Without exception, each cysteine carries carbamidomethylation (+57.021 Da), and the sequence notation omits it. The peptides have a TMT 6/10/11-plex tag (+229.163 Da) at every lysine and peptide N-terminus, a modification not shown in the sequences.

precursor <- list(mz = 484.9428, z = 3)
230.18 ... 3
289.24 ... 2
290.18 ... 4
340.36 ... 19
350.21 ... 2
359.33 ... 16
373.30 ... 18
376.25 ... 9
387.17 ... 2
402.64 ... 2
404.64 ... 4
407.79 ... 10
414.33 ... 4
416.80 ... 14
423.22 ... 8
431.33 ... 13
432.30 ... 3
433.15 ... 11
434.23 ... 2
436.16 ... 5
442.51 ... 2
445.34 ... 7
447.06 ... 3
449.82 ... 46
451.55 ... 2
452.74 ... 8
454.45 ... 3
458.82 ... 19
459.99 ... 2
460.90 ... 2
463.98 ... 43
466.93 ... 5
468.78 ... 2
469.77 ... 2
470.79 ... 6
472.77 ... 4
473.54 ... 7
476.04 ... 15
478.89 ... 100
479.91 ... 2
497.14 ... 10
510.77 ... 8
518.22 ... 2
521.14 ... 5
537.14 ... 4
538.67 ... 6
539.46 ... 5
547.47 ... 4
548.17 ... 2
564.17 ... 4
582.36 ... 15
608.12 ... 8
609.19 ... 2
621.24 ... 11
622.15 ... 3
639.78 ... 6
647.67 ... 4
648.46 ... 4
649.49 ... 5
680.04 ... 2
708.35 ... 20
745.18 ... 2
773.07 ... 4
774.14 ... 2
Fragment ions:
376.25,y1 +K
433.15,y2 +G
564.17,y3 +M
621.24,y4 +G
708.35,y5 +S
423.22,y6²⁺ +H
458.82,y7²⁺ +A
537.14,b3 +IGH
608.12,b4 +A
373.30,b5²⁺ +H
416.80,b6²⁺ +S
445.34,b7²⁺ +G
510.77,b8²⁺ +M
449.82,y7-H2O²⁺
407.79,b6-H2O²⁺
478.89,prec-H2O³⁺
434.23,y2 M+1
609.19,b4 M+1
622.15,y4 M+1
Suggested sequence: IGHAHSGMGK
Estimated probability: 0.98
Formula: C57[13C]8H107N17[15N]2O16S
Bonds covered: 7 of 9
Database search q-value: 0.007
Protein match: Synapsin-2 (Syn2, Q64332)
Species: Mus musculus
Precursor neutral mass: 1451.807 Da

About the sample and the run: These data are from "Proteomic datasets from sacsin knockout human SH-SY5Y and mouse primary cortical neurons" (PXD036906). Sample organism: Mus musculus. The protease used was trypsin. Precursor fragmentation: CID. Fragment masses are of low resolution, good to about 0.5 m/z.